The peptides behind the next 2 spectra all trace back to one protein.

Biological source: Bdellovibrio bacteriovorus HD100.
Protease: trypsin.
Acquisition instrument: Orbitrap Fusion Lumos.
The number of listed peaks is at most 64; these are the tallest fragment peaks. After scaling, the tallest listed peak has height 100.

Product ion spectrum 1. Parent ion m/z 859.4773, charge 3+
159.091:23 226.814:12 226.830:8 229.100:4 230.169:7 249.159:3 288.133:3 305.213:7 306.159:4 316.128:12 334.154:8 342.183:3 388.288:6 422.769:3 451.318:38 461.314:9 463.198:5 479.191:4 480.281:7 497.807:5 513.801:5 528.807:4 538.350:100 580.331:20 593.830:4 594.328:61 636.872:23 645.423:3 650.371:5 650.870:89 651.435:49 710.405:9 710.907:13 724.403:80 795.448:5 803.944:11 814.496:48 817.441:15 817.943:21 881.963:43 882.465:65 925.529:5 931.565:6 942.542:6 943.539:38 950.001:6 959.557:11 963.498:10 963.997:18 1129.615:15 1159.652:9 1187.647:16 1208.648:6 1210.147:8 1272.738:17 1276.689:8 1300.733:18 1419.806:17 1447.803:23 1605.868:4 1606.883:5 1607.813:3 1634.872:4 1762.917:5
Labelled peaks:
451.318 y1 +K[TMTpro]
538.350 y2 +S
651.435 y3 +L
814.496 y4 +Y
943.539 y5 +E
1129.615 y6 +W
1276.689 y7 +F
461.314 b1 +[TMTpro]-R
959.557 b7
480.281 b7^2
528.807 b8^2 +P
1187.647 b9 +M
594.328 b9^2
1300.733 b10 +L
650.870 b10^2
1447.803 b11 +F
724.403 b11^2
817.441 b12^2 +W
1762.917 b13 +E
881.963 b13^2
963.498 b14^2 +Y
925.529 y5-18
931.565 a7
1159.652 a9
1272.738 a10
1419.806 a11
229.100 internal-PM
288.133 internal-WE-28
306.159 internal-FW-28
316.128 internal-WE
334.154 internal-FW
342.183 internal-PML
463.198 internal-FWE
479.191 internal-WEY
159.091 imm. W
305.213 cleaved tag
817.943 b12^2 13C
882.465 b13^2 13C
963.997 b14^2 13C
Best hit: [TMTpro]-RPGTGVSPMLFWEYLSK[TMTpro]
Assignment confidence: almost certain, 99%
Close rivals: nothing close

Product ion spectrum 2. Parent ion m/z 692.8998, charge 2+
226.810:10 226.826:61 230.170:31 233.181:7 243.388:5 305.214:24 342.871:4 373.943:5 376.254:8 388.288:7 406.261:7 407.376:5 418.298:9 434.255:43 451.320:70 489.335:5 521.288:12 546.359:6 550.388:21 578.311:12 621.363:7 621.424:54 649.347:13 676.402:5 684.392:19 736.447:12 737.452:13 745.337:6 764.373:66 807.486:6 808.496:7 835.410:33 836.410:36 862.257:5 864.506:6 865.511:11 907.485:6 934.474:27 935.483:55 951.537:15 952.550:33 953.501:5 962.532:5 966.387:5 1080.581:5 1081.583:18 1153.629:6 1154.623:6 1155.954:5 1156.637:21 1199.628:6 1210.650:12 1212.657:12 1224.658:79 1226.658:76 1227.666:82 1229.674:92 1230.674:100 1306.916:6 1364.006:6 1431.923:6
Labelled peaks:
451.320 y1 +K[TMTpro]
550.388 y2 +V
621.424 y3 +A
736.447 y4 +D
807.486 y5 +A
864.506 y6 +G
951.537 y7 +S
434.255 b1 +[TMTpro]-E
521.288 b2 +S
578.311 b3 +G
649.347 b4 +A
764.373 b5 +D
835.410 b6 +A
934.474 b7 +V
406.261 a1
684.392 p-17^2
305.214 cleaved tag
Best hit: [TMTpro]-ESGADAVK[TMTpro]
Assignment confidence: almost certain, 99%
Close rivals: nothing close

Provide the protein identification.
Putative N-acetylneuraminic acid synthetase (neuB, Q6MMF1).

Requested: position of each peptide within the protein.
ESGADAVK (28-35), RPGTGVSPMLFWEYLSK (326-342).

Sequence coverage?
The covered part amounts to 25 of 356 residues (7%).